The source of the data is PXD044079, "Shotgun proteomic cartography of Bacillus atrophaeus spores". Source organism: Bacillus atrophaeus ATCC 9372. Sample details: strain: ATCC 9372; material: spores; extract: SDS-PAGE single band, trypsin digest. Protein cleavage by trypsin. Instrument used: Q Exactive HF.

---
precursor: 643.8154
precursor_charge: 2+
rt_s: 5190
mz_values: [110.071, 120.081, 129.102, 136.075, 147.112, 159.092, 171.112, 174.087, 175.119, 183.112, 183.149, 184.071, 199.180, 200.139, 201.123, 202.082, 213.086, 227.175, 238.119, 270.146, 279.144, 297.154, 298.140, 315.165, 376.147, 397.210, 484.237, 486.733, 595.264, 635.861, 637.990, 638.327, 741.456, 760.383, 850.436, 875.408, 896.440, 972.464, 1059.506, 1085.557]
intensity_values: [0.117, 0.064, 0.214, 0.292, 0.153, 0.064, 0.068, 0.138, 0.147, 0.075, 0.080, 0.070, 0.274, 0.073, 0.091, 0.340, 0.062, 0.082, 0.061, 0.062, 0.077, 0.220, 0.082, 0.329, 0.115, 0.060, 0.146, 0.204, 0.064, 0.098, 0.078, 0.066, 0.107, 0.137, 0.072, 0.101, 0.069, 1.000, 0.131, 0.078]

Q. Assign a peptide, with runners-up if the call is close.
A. NSLPDYLSSYK, 0.99

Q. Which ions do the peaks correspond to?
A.
- 129.10: y1-H2O
- 136.08: imm(Y)
- 147.11: y1
- 174.09: a2
- 183.11: internal SL-H2O
- 184.07: b2-H2O
- 201.12: internal SL
- 202.08: b2
- 213.09: internal PD
- 297.15: b3-H2O
- 298.14: b3-NH3
- 315.17: b3
- 376.15: internal PDY
- 397.21: y3
- 484.24: y4
- 486.73: y8++
- 760.38: y6
- 875.41: y7
- 972.46: y8
- 1085.56: y9

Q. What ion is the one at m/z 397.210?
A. The identity of the m/z 397.210 peak is y3: the last 3 residues (SYK), charge 1+.

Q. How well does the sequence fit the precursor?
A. Calculated m/z 643.8168 implies an error of -2.2 ppm.

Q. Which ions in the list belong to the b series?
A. b2 and b3.